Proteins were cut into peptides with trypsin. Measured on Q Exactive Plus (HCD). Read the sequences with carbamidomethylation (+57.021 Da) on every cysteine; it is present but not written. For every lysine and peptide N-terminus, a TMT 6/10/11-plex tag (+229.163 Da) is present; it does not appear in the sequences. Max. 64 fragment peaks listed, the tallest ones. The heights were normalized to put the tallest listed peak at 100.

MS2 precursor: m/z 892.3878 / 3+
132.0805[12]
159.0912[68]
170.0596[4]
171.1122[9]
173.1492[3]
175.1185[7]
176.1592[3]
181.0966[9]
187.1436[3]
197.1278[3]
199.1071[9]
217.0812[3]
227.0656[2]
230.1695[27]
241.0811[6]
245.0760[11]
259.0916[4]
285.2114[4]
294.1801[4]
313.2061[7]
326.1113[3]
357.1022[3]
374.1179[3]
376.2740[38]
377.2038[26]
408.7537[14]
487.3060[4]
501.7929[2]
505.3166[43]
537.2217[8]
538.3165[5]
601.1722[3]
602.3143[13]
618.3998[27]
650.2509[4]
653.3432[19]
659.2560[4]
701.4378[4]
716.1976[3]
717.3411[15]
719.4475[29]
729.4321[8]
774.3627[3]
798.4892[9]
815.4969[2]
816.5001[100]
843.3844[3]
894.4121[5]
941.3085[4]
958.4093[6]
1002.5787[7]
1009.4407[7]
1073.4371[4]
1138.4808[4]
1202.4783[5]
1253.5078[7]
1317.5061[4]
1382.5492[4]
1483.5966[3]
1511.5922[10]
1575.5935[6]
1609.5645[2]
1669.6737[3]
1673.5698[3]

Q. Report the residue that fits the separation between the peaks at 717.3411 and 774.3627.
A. The distance between the peaks is 57.0216, which fits the residue mass of glycine (G), 57.0215.

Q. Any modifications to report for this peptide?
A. Yes; oxidation on M1 and phosphorylation on S6.

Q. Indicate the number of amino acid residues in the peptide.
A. The peptide has 18 residues.

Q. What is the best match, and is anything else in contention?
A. M[Oxidation]PQDGS[Phospho]DDEDEEWPTLEK (confidence 99%)

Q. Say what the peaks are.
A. [(159.0912, "imm. W"), (171.1122, "int(PT-CO)"), (181.0966, "int(PT-H2O)"), (199.1071, "int(PT)"), (217.0812, "int(DE-CO)"), (227.0656, "int(DE-H2O)"), (230.1695, "tag ion"), (241.0811, "int(EE-H2O)"), (245.0760, "int(DE)"), (259.0916, "int(EE)"), (374.1179, "int(EDE)"), (376.2740, "y1"), (377.2038, "b1"), (408.7537, "y5^2"), (487.3060, "y2-H2O"), (501.7929, "y6^2"), (505.3166, "y2"), (538.3165, "b3-CH4SO"), (602.3143, "b3"), (618.3998, "y3"), (653.3432, "b4-CH4SO"), (701.4378, "y4-H2O"), (717.3411, "b4"), (719.4475, "y4"), (774.3627, "b5"), (798.4892, "y5-H2O"), (816.5001, "y5"), (843.3844, "b6-H3PO4"), (958.4093, "b7-H3PO4"), (1002.5787, "y6"), (1073.4371, "b8-H3PO4"), (1202.4783, "b9-H3PO4"), (1317.5061, "b10-H3PO4"), (1575.5935, "b12-H3PO4"), (1609.5645, "b12-CH4SO"), (1673.5698, "b12")]

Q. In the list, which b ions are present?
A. b1, b3, b4, b5 and b12.

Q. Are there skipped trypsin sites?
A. No.